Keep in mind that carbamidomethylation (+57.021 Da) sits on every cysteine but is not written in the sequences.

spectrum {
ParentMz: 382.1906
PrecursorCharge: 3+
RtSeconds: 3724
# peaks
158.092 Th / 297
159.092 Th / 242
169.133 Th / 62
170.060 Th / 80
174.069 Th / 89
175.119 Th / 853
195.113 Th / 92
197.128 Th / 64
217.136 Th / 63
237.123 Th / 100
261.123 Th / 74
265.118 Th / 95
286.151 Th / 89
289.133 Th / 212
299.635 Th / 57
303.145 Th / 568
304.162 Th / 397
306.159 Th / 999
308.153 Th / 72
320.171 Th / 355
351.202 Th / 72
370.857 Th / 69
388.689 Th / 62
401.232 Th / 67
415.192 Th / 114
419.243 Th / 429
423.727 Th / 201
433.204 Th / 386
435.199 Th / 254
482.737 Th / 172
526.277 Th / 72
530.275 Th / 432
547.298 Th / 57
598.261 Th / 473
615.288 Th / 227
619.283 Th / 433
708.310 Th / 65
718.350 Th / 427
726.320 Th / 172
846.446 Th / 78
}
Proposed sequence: YRYDQLMR
Match confidence: 99%
Molecular formula: C50H77N15O14S
Bonds covered: 5 of 7
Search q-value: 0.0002
Protein match: NADH-quinone oxidoreductase subunit H (nuoH, Q5LPS7)
Taxon: Ruegeria pomeroyi
Observed mass: 1143.550 Da
Residues whose order the peaks leave open: Y1-R2, Y3-D4
Peaks accounted for:
y2 306.159
y1 175.119
b2-NH3 303.145
b4 598.261
y4-NH3 530.275
y3 419.243
b2 320.171
y1-NH3 158.092
RYD internal 435.199
y2-NH3 289.133
y7-NH3²⁺ 482.737
b5 726.320
y3-H2O 401.232
b5-H2O 708.310
y4 547.298
b4²⁺ 299.635
Probable co-eluting peptide: NALKVWEER, charge 3, m/z 382.21; its peaks: y2 304.162, y3 433.204, y4 619.283, y5 718.350, y6 846.446

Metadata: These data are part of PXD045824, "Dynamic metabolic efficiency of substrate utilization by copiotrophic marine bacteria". Organisms in this study: Alteromonas macleodii and Ruegeria pomeroyi DSS-3. Sample conditions: strain: DSS-3; material: cells; medium: glucose + acetate. Digestion enzyme: trypsin. The spectra were recorded on Orbitrap Fusion.